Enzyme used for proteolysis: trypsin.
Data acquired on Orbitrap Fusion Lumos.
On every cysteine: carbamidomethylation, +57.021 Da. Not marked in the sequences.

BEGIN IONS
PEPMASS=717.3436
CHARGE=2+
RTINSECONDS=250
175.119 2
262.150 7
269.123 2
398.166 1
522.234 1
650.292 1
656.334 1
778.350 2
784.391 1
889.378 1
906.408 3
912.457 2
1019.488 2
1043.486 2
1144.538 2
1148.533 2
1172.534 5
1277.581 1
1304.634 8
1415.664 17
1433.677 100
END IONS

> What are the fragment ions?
{"parent": 1433.677, "y10": 1304.634, "y2": 262.150, "b9": 1172.534, "y7": 906.408, "y1": 175.119, "y8": 1019.488, "y6": 778.350, "y9": 1148.533, "b7": 912.457, "a9": 1144.538, "b2-NH3": 269.123, "b8": 1043.486, "b6": 784.391, "b3-NH3": 398.166, "b5": 656.334, "y7-NH3": 889.378, "y5": 650.292, "y4": 522.234}

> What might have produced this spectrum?
EREIQQQMESR
How sure: 0.99

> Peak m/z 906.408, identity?
The annotation at m/z 906.408 is y7, which stands for the last 7 residues (QQQMESR), charge 1+.

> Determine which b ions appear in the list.
b5, b6, b7, b8 and b9.

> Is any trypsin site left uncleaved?
1, on the C-terminal side of R2.